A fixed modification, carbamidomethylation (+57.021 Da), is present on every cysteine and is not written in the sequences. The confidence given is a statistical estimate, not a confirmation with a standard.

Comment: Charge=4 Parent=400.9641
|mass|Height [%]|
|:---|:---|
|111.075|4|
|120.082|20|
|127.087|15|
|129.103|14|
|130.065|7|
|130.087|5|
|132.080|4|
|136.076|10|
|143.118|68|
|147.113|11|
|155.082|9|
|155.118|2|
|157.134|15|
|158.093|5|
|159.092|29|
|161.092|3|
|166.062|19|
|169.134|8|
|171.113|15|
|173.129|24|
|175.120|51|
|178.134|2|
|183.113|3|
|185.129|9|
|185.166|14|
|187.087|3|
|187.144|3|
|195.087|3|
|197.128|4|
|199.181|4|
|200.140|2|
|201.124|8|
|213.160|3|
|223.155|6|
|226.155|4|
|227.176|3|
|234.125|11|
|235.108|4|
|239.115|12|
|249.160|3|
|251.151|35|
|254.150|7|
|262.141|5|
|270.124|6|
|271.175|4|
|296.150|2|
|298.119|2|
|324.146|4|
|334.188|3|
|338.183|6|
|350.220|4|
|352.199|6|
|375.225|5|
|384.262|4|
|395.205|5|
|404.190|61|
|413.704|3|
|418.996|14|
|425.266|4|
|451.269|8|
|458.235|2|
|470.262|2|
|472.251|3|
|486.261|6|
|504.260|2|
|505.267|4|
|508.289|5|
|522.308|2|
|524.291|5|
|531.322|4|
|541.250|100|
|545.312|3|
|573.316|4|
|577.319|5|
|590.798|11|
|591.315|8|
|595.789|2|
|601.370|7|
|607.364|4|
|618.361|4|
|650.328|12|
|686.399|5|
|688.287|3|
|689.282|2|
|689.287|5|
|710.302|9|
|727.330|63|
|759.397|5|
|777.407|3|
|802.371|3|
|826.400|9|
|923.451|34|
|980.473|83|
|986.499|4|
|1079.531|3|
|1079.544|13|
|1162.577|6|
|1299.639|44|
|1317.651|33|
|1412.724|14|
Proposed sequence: AVIHTVGPVWHGGDR
Posterior probability: 0.99
Alternatives: none close
Formula: C72H109N23O19
Precursor error: +0.2 ppm
From protein: O-acetyl-ADP-ribose deacetylase (ymdB, A0ABD0BKB6)
Species: Enterobacter cloacae
Order not shown by the fragments: A1-V2, G12-D14
Labelled peaks: 541.250 [y5] | 980.473 [y9] | 143.118 [a2] | 727.330 [y6] | 404.190 [y4] | 175.120 [y1] | 1299.639 [y12-H2O] | 251.151 [IH internal] | 923.451 [y8] | 1317.651 [y12] | 159.092 [W immonium] | 173.129 [TV-CO internal] | 127.087 [GP-CO internal] | 171.113 [b2] | 185.166 [VI-CO internal] | 1412.724 [y13-H2O] | 1079.544 [y10] | 650.328 [y12-H2O^2] | 239.115 [HT internal] | 590.798 [y11^2] | 155.082 [GP internal] | 710.302 [y6-NH3] | 826.400 [y7] | 201.124 [TV internal] | 451.269 [VIHT internal] | 169.134 [PV-CO internal] | 254.150 [VGP internal] | 223.155 [IH-CO internal] | 1162.577 [y11-H2O] | 352.199 [IHT internal] | 338.183 [HTV internal] | 395.205 [HTVG internal] | 158.093 [y1-NH3] | 324.146 [WH internal] | 350.220 [VIH internal] | 197.128 [PV internal] | 195.087 [HG internal] | 183.113 [TV-H2O internal] | 334.188 [IHT-H2O internal] | 213.160 [VI internal] | 413.704 [y7^2] | 296.150 [WH-CO internal] | 522.308 [b5]

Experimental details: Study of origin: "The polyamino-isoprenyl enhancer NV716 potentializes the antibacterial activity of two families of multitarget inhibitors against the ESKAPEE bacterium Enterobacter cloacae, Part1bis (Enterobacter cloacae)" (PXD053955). Sample from Enterobacter cloacae. Conditions of this sample: strain: ATCC 23355; material: cell lysate; extract: streptavidin enrichment of click-labelled proteins. Enzyme used for proteolysis: trypsin. MS/MS acquired on Q Exactive Plus. Note that fragments of known charge are reported as if singly charged.